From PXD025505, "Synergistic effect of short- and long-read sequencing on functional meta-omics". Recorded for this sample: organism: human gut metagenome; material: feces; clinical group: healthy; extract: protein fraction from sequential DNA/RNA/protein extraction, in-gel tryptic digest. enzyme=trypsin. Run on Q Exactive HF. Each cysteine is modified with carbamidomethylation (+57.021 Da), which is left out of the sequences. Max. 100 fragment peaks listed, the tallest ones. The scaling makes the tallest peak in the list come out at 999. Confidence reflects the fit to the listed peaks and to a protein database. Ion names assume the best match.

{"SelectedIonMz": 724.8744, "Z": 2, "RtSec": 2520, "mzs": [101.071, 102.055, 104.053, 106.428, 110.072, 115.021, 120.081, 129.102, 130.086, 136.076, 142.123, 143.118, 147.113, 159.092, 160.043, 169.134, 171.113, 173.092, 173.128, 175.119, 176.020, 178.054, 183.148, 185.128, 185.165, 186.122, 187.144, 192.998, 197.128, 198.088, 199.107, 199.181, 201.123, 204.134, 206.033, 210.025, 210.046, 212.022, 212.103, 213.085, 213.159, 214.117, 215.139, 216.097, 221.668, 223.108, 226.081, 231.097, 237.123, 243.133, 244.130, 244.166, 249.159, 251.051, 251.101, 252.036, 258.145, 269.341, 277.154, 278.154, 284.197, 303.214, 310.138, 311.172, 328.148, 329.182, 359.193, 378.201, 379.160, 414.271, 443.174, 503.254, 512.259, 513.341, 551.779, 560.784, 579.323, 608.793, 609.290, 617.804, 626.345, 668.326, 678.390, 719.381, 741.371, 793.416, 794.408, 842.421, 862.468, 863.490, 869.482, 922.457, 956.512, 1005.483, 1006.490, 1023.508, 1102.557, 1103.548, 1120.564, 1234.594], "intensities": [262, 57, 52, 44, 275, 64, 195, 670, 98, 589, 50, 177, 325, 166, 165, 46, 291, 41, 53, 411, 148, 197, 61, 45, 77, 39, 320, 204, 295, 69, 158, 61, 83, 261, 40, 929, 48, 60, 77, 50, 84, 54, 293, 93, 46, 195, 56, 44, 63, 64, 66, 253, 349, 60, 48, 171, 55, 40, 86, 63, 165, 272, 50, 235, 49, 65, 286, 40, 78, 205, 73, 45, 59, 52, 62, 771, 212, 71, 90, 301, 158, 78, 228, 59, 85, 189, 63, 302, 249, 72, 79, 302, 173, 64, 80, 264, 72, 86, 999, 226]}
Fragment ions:
E immonium: 102.055
F immonium: 120.081
y1: 175.119
a2: 187.144
b2-18: 197.128
b2: 215.139
y2: 303.214
internal-PTE-18: 310.138
b3-18: 311.172
internal-PTE: 328.148
b3: 329.182
internal-PTED: 443.174
y8-18(2+): 503.254
y8(2+): 512.259
y9-18(2+): 551.779
y9(2+): 560.784
y4: 579.323
y10-18(2+): 608.793
y10-17(2+): 609.290
y10(2+): 617.804
y11(2+): 668.326
y5: 678.390
y6: 793.416
y7: 922.457
y8-18: 1005.483
y8-17: 1006.490
y8: 1023.508
y9-18: 1102.557
y9-17: 1103.548
y9: 1120.564
y10: 1234.594
What it could be:
  LTNPTEDVFEKR (prob. 0.99)
Mods: none; Chemical formula: C63H101N17O22; Calculated monoisotopic mass: 1447.7307 Da; Precursor mass error: +2.4 ppm; Cleavages seen: 10 of 11; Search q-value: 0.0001; Neutral mass: 1447.734 Da; Order taken from the database: F9-E10